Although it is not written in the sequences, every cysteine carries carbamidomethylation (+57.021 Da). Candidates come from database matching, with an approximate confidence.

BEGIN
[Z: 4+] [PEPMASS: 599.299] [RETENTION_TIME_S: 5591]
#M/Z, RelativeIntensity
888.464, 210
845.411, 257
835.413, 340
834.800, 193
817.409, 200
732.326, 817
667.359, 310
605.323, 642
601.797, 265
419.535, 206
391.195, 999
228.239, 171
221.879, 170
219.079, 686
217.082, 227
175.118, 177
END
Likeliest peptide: DMVKEEISELQKETETLSER
Conf.: fairly confident
Alternative assignments: none close
Elemental formula: C99H168N26O40S | Calculated monoisotopic mass: 2393.1632 Da | Bonds covered: 7 of 19 | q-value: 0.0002 | Protein match: Peptide chain release factor 1 (prfA, P45872)
Fragment assignments:
- 175.12: y1 +R
- 391.20: y3 +SE
- 605.32: y5 +TL
- 835.41: y7 +TE
- 667.36: y11^2
- 732.33: b6
- 845.41: b7 +I
- 817.41: y7-H2O
- 601.80: y10-H2O^2
- 219.08: a2
- 217.08: int(SE)

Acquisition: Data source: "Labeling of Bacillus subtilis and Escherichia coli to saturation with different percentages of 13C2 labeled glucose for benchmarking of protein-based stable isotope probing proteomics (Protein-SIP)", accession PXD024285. Organisms in this study: Escherichia coli and Bacillus subtilis subsp. subtilis 6051-HGW. Experimental condition: strain: ATCC 6051; material: cells; medium: Bacillus minimal medium with glucose; treatment: glucose-2-13C labeling; dose: 0% 13C2 glucose (natural abundance). Cleavage enzyme: trypsin. Acquisition: HCD on Q Exactive Plus.